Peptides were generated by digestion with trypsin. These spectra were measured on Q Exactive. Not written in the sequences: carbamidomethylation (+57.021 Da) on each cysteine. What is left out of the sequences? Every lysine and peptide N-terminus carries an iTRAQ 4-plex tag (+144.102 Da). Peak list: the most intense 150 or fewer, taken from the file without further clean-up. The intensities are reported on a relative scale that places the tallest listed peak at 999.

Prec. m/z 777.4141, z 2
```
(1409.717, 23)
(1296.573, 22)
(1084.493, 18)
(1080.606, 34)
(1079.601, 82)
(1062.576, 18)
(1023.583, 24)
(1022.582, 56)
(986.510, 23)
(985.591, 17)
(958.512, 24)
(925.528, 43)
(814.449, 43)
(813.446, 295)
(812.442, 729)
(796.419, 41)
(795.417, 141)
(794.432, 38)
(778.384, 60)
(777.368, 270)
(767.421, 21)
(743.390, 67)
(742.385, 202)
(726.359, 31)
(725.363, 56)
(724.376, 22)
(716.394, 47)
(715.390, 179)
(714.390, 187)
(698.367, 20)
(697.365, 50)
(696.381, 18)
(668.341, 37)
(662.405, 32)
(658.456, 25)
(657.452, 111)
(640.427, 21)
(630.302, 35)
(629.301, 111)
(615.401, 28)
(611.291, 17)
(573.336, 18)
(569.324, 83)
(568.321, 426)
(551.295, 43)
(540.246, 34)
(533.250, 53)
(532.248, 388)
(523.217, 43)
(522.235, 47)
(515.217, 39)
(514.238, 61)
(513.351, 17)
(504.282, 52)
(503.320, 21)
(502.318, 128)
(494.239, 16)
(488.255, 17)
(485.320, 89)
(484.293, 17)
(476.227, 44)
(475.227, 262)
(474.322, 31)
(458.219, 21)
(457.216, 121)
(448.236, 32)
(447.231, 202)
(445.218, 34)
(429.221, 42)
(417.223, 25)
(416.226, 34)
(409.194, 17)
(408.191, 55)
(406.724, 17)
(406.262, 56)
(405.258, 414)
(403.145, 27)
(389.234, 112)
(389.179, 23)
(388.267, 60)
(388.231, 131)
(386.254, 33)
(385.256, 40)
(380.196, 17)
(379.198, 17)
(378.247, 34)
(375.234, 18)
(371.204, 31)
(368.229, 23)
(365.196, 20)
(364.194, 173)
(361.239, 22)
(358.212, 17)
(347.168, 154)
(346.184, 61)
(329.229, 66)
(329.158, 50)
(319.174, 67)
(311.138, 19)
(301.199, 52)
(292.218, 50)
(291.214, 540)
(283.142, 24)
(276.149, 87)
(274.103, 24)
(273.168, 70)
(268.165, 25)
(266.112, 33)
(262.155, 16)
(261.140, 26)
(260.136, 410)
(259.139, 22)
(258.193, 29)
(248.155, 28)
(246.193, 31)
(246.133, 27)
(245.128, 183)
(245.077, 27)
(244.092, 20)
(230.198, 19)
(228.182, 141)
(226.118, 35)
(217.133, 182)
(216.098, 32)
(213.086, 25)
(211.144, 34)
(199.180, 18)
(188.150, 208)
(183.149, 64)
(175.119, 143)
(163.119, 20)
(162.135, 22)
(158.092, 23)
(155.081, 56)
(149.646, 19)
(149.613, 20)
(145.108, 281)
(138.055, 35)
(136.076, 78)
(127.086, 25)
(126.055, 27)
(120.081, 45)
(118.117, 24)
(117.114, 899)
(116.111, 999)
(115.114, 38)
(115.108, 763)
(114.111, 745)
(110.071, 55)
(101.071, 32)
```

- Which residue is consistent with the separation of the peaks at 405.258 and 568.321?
  The step is 163.063; tyrosine (Y) has residue mass 163.063 and matches it.

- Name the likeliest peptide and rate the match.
  DSQGPLPFYNK
Reliability: almost certain

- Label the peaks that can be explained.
  101.071 is imm Q | 114.111 is tag reporter | 115.108 is tag reporter | 115.114 is tag reporter | 116.111 is tag reporter | 117.114 is tag reporter | 118.117 is tag reporter M+1 | 120.081 is imm F | 127.086 is internal-GP-CO | 136.076 is imm Y | 145.108 is whole tag | 155.081 is internal-GP | 183.149 is internal-PL-CO | 211.144 is internal-PL | 216.098 is internal-SQ | 217.133 is internal-PF-CO | 245.128 is internal-PF | 246.133 is internal-PF M+1 | 260.136 is b1 | 261.140 is b1 M+1 | 268.165 is internal-GPL | 283.142 is internal-QGP | 291.214 is y1 | 292.218 is y1 M+1 | 311.138 is internal-FY | 319.174 is a2 | 329.158 is b2-H2O | 347.168 is b2 | 358.212 is internal-LPF | 388.231 is y2-NH3 | 405.258 is y2 | 406.262 is y2 M+1 | 406.724 is y5++ | 408.191 is internal-PFY | 409.194 is internal-PFY M+1 | 447.231 is a3 | 448.236 is a3 M+1 | 457.216 is b3-H2O | 458.219 is b3-H2O M+1 | 475.227 is b3 | 476.227 is b3 M+1 | 514.238 is b4-H2O | 515.217 is b4-NH3 | 522.235 is internal-PFYN | 532.248 is b4 | 533.250 is b4 M+1 | 551.295 is y3-NH3 | 568.321 is y3 | 569.324 is y3 M+1 | 611.291 is b5-H2O | 629.301 is b5 | 630.302 is b5 M+1 | 714.390 is a6 | 724.376 is b6-H2O | 725.363 is b6-NH3 | 742.385 is b6 | 743.390 is b6 M+1 | 795.417 is y5-NH3 | 796.419 is y5-NH3 M+1 | 812.442 is y5 | 813.446 is y5 M+1 | 814.449 is y5 M+2 | 925.528 is y6 | 958.512 is a8 | 986.510 is b8 | 1022.582 is y7 | 1023.583 is y7 M+1 | 1062.576 is y8-NH3 | 1079.601 is y8 | 1080.606 is y8 M+1